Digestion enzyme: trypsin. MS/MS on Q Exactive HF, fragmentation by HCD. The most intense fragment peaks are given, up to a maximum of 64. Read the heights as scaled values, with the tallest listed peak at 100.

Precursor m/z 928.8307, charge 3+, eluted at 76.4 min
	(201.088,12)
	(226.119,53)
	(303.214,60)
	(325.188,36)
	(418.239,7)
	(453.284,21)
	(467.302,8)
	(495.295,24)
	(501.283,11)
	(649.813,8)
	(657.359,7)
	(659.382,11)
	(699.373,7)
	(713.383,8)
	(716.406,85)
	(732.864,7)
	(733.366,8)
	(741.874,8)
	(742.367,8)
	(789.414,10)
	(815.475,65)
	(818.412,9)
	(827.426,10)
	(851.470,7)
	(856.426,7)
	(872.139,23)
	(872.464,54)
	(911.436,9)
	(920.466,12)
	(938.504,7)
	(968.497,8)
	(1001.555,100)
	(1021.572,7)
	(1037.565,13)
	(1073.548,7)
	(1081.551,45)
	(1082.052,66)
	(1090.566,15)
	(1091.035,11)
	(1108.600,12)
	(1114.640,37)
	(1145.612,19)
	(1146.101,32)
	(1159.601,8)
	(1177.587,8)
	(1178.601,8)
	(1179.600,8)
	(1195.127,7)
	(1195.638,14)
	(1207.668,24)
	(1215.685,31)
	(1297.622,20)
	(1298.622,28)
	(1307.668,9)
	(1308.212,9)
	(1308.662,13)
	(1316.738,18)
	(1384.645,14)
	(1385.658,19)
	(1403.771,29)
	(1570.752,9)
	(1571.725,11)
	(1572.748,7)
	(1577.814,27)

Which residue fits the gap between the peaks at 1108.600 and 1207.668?
Gap 99.068: valine (V), residue mass 99.068.

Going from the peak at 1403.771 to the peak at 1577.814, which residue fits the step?
Subtraction gives 174.043, which matches the residue mass of cysteine (C) with propionamide (174.046).

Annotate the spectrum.
1001.56 y8 | 716.41 y6 | 1082.05 y19 2+ iso1 | 815.48 y7 | 303.21 y2 | 226.12 internal PQ | 1081.55 y19 2+ | 1114.64 y9 | 325.19 internal PQV | 1215.69 y10 | 1403.77 y12 | 1577.81 y13 | 1207.67 b12 | 495.30 b5 | 453.28 internal PQVK | 1145.61 y20 2+ | 1316.74 y11 | 1195.64 y21 2+ iso1 | 1108.60 b11 | 659.38 y5 | 501.28 y8 2+ | 827.43 b16-NH3 2+ | 789.41 y13 2+ | 1307.67 y23 2+ | 968.50 y17 2+ | 1195.13 y21 2+ | 1021.57 b10 | 699.37 y6-NH3 | 418.24 y3

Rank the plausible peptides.
GLPQVKPETASVC[+71.0371]STTLWVGQLDKR
Assignment confidence: very likely, 90%

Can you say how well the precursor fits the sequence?
Calc. m/z 928.8286, error +2.3 ppm.